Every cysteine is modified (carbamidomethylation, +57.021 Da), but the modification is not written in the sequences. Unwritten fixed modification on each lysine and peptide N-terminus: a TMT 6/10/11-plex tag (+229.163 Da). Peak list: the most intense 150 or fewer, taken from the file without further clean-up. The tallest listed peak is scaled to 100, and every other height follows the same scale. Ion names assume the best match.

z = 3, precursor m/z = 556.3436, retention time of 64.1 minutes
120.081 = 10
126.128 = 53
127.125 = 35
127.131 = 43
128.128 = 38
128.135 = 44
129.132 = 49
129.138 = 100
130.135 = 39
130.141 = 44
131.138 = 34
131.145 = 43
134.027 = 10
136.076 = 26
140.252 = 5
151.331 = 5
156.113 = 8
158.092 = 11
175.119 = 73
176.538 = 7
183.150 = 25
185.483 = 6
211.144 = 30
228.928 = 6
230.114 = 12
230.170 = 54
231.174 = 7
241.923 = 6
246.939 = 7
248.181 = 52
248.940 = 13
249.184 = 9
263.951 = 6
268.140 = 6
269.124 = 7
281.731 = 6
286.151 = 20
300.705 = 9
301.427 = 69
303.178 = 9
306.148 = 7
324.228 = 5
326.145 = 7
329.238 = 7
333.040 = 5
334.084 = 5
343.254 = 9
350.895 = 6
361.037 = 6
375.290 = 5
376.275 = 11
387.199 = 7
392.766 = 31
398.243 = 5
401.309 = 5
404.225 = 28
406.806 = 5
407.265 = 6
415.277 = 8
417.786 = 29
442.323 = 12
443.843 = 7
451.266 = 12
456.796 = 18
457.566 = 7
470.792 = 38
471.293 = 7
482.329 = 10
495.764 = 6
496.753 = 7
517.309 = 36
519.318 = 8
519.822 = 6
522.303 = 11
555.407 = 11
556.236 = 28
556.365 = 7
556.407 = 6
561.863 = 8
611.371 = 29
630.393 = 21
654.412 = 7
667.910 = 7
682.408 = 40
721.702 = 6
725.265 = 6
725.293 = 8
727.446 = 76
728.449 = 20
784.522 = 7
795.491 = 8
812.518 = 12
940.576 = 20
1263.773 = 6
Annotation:
- reporter, 129.138
- y6, 727.446
- y1, 175.119
- cleaved tag, 230.170
- reporter, 126.128
- reporter, 129.132
- reporter, 130.141
- reporter, 128.135
- reporter, 127.131
- reporter, 131.145
- b4-NH3, 682.408
- reporter, 130.135
- reporter, 128.128
- b6^2+, 470.792
- y4, 517.309
- reporter, 127.125
- reporter, 131.138
- PL internal, 211.144
- b3-NH3, 611.371
- y3, 404.225
- PL-CO internal, 183.150
- y5, 630.393
- b6, 940.576
- y2-NH3, 286.151
- y6 M+1, 728.449
- TQ internal, 230.114
- b5, 812.518
- y1-NH3, 158.092
- b2-NH3, 482.329
- y2, 303.178
- b1, 343.254
- b7^2+, 519.318
- b5-NH3, 795.491
- cleaved tag M+1, 231.174
- a5, 784.522
- b6^2+ M+1, 471.293
- y3-NH3, 387.199
- b7^2+ M+1, 519.822
- PLL internal, 324.228
Best hit: LREALQPLLTQR, probability 99%
Calculated monoisotopic mass: 1666.0093 Da
Intensity explained: 66%
Backbone bonds with an ion: 8 of 11
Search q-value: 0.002
Protein match: Dedicator of cytokinesis protein 6 (Dock6, Q8VDR9)
Position in protein: 2043-2054

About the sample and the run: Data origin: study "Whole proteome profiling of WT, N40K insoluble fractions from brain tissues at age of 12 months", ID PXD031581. Species of origin: Mus musculus. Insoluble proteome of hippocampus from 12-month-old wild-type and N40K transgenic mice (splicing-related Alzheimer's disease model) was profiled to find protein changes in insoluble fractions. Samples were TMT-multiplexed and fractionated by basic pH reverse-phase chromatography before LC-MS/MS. The sample: run type: fraction series; material: hippocampus; time: 12 months of age; extract: RIPA-insoluble fraction (8 M urea, 2% SDS); tmt mix: wild type and N40K transgenic; fraction: 32. Digestion: trypsin. For these measurements the instrument was Q Exactive HF and fragmentation was done by HCD.